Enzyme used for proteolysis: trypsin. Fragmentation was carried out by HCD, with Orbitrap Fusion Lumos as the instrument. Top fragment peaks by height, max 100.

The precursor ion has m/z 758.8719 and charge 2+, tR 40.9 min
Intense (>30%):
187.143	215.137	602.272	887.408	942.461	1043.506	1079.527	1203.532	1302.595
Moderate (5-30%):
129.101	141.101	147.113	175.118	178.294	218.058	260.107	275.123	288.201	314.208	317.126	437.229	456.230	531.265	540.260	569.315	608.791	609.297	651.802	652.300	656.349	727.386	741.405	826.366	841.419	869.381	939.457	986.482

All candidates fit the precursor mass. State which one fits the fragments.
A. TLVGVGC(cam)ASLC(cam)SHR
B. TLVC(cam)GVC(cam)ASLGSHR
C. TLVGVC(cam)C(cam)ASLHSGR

B - TLVC(cam)GVC(cam)ASLGSHR.

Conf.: 99%
Explained peaks: 175.118 y1; 187.143 a2; 215.137 b2; 218.058 int C(cam)G; 260.107 int VC(cam); 314.208 b3; 317.126 int VC(cam)G; 456.230 y4; 531.265 b5; 569.315 y5; 602.272 y11²⁺; 651.802 y12²⁺; 652.300 y12²⁺ iso1; 656.349 y6; 727.386 y7; 887.408 y8; 986.482 y9; 1043.506 y10; 1203.532 y11; 1302.595 y12